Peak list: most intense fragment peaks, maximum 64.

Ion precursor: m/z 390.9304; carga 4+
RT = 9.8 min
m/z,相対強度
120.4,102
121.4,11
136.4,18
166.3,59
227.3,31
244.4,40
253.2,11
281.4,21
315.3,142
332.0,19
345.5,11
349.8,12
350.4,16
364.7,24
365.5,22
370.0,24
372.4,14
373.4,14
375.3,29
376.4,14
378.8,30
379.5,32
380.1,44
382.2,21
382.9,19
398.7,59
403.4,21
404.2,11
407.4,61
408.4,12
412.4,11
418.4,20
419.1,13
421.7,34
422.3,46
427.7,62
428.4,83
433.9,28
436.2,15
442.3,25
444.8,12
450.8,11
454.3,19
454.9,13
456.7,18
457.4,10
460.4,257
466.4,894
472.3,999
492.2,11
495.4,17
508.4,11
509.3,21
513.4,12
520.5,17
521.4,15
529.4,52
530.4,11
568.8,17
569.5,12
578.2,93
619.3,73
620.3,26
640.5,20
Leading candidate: SRYPDHMKQHDF
Conf.: 98%
Elemental formula: C68H97N21O20S
Calculated monoisotopic mass: 1559.6939 Da
Precursor error: -0.9 ppm
Intensity explained: 41%
Backbone bonds with an ion: 6 of 11
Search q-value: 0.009
From protein: Green fluorescent protein (GFP, P42212)
Taxon: Aequorea victoria
Matched peaks: 166.3 y1, 281.4 y2, 403.4 y6 2+, 315.3 y7 3+, 578.2 y9 2+, 244.4 b2, 407.4 b3, 619.3 b5, 378.8 b6 2+, 466.4 b11 3+, 227.3 b2-NH3, 120.4 immonium F, 408.4 b3 isotope, 620.3 b5 isotope

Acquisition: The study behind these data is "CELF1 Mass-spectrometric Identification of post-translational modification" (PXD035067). The sample originates from Homo sapiens. Sample details: strain: MCF-10A; material: cells, GFP-CELF1 immunoprecipitate gel band; genotype: overexpression of GFP-tagged wild-type CELF1; extract: chymotrypsin digest. Digestion was done with chymotrypsin. MS2 spectra: CID, acquired on Orbitrap Fusion Lumos. Fragment masses are of low resolution, good to about 0.5 m/z.